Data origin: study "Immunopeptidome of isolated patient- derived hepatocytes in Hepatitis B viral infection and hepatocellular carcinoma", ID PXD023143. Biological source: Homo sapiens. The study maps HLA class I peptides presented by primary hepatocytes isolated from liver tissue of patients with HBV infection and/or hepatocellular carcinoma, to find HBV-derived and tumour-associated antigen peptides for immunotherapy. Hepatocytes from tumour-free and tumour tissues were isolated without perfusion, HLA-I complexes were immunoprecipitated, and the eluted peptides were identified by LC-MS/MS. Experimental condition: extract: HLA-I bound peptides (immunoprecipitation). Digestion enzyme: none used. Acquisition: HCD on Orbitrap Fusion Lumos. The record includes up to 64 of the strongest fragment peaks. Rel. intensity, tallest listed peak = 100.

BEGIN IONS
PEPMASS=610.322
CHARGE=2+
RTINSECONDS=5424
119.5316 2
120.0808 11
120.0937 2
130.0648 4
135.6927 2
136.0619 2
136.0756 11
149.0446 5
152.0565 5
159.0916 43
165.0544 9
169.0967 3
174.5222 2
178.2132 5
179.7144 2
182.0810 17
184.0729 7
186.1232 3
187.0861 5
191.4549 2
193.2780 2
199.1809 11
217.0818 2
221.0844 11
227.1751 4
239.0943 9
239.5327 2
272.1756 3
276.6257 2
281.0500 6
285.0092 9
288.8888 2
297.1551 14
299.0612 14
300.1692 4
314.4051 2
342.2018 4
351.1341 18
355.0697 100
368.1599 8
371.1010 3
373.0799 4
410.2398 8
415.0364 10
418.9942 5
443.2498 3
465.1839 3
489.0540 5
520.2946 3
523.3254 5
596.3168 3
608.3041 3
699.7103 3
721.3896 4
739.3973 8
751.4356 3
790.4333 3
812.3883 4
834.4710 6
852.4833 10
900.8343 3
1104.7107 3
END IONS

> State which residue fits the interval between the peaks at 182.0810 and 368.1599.
Between the peaks lies a gap of 186.0789, matching tryptophan (W), for which the residue mass is 186.0793.

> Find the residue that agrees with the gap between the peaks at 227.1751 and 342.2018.
Subtraction gives 115.0267, which matches the residue mass of aspartate (D) (115.0269).

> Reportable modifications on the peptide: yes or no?
No modifications to list.

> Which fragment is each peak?
y1 at 182.0810 | y2 at 368.1599 | b2 at 227.1751 | b3 at 342.2018 | b4 at 443.2498 | b7 at 739.3973 | b8 at 852.4833 | b7-H2O at 721.3896 | b8-H2O at 834.4710 | a2 at 199.1809 | int(PAQ) at 297.1551 | int(PAQL) at 410.2398 | int(PAQLW) at 596.3168 | Imm-Y at 136.0756 | Imm-W at 159.0916

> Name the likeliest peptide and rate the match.
1. LLDTPAQLWY	confident, 99%

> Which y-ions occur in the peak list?
y1 and y2.

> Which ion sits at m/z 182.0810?
It is y1 at m/z 182.0810: the last residue (Y), charge 1+.